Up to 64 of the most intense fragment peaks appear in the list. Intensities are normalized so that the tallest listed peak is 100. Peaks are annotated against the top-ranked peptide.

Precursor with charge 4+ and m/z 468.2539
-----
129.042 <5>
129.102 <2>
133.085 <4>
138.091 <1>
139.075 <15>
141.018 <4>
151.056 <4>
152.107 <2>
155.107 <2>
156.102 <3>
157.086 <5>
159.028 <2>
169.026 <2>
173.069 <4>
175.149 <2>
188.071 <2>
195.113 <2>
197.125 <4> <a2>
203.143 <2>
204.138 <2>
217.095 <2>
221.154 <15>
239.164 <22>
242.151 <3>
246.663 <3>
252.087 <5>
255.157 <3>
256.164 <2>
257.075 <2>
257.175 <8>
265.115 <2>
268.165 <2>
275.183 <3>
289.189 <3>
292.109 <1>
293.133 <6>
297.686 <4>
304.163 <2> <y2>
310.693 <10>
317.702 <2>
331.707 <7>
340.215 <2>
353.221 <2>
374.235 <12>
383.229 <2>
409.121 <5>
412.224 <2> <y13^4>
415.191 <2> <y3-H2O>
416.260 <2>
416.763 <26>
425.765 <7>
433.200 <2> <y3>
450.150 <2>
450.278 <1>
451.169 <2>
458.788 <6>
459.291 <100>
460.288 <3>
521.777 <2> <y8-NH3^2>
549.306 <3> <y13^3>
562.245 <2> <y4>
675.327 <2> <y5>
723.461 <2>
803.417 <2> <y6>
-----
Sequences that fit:
* [Gln->pyro-Glu]-QLSEKEIQKKIEEER (confidence 0.90)
PTMs: cyclisation to pyroglutamate on the N-terminus | Molecular formula: C80H136N22O29 | Bonds covered: 6 of 14 | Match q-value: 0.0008 | Source protein: Nexilin (NEXN, Q0ZGT2) | Organism: Homo sapiens | Precursor neutral mass: 1868.986 Da | Residues whose order the peaks leave open: Q1-L2, S3-K9, E14-R15

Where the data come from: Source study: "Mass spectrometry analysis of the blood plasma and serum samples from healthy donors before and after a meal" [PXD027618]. The sample comes from Homo sapiens. A protease was not used on the sample before the peptides were measured. Acquisition instrument: Q Exactive HF.